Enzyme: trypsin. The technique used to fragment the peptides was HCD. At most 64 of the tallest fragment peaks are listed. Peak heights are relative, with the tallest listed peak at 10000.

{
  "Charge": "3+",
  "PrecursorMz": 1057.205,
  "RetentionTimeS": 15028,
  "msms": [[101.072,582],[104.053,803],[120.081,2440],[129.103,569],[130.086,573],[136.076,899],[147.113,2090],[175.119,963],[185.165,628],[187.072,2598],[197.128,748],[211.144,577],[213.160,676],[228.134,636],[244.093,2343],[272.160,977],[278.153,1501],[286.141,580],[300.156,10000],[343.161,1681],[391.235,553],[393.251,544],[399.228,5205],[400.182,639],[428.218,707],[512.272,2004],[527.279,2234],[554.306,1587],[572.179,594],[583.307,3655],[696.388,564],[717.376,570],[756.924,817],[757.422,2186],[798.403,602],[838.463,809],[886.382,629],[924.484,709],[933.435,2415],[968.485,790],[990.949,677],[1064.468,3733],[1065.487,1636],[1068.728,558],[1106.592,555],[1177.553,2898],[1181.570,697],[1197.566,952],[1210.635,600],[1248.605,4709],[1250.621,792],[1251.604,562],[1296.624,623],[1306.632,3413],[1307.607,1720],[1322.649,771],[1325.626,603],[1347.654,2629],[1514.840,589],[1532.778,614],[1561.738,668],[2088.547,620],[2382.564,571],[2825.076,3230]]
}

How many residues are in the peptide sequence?
It has 29 residues.

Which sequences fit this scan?
- DALVQPLTSQGVDGVQDVVALMDTYYLMK - 0.99

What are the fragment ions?
101.072 [Imm-Q], 104.053 [Imm-M], 129.103 [y1-H2O], 130.086 [y1-NH3], 136.076 [Imm-Y], 147.113 [y1], 185.165 [internal LV-CO], 187.072 [b2], 211.144 [internal PL], 213.160 [internal LV], 228.134 [internal VQ], 244.093 [internal QD], 272.160 [a3], 278.153 [y2], 300.156 [b3], 343.161 [internal VQD], 391.235 [y3], 399.228 [b4], 400.182 [internal QGVD], 527.279 [b5], 554.306 [y4], 717.376 [y5], 838.463 [b8], 933.435 [y7], 1064.468 [y8], 1177.553 [y9], 1248.605 [y10], 1347.654 [y11], 1561.738 [y13]

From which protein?
Replication factor C subunit 1 (RFC1, P35251), residues 1004 to 1032.

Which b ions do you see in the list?
b2, b3, b4, b5 and b8.